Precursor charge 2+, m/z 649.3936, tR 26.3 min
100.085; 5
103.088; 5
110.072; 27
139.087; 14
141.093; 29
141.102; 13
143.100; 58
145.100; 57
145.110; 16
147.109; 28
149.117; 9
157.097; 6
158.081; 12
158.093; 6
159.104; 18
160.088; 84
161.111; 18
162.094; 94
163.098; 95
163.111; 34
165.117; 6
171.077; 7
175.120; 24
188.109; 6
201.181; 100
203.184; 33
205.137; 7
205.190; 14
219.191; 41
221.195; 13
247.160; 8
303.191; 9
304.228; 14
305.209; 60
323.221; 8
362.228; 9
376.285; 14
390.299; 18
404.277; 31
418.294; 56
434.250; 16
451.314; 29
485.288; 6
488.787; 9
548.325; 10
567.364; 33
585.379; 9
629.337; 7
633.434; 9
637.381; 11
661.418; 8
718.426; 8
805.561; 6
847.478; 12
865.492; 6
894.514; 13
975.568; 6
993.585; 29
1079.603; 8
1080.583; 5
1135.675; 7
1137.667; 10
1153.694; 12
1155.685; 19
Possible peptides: {"(itraq8)-VSGLGEK(itraq8)": 0.90}
Chemical formula: C43[13C]14H100N14[15N]2O17 | Monoisotopic mass: 1296.7863 Da | Bonds covered: 5 of 6 | Source protein: Filamin-A (FLNA, P21333) | Organism: Homo sapiens
Assignments: 305.21: cleaved tag; 404.28: b1; 451.31: y1; 376.29: a1; 894.51: y6; 847.48: b6; 637.38: y3; 548.33: b3; 661.42: b4; 718.43: b5

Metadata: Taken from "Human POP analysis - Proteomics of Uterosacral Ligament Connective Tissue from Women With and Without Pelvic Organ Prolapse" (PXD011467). Sample from Homo sapiens. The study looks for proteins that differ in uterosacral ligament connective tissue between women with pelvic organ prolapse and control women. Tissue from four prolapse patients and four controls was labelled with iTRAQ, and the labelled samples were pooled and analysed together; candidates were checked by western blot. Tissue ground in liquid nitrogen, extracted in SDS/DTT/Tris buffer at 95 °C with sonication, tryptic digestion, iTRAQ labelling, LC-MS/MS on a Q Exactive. Sample conditions: material: uterosacral ligament connective tissue. Enzyme used for proteolysis: trypsin. Instrument: Q Exactive.